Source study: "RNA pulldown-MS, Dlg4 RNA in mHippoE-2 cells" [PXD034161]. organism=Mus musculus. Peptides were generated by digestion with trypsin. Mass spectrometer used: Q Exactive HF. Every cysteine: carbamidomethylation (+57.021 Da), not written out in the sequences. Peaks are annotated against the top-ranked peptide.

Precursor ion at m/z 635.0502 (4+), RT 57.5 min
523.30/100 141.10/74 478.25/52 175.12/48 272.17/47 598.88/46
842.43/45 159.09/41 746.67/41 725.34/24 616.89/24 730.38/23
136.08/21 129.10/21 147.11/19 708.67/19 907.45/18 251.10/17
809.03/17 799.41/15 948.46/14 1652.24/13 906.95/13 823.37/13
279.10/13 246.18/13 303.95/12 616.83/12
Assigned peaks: 175.12: y1 | 523.30: y8^2+ | 730.38: y12^2+ | 842.43: y14^2+ | 906.95: y15^2+ | 746.67: y18^3+ | 272.17: a2 | 251.10: int DY-CO | 279.10: int DY | 136.08: imm(Y) | 159.09: imm(W) | 907.45: y15^2+ 13C
Interpretation: IWDYM[+15.9949]ESHDIADFPRPVHHR
P(correct): 0.90
Competing matches: -
Modified residues: oxidation on M5
Monoisotopic mass: 2536.1706 Da
Taxon: Mus musculus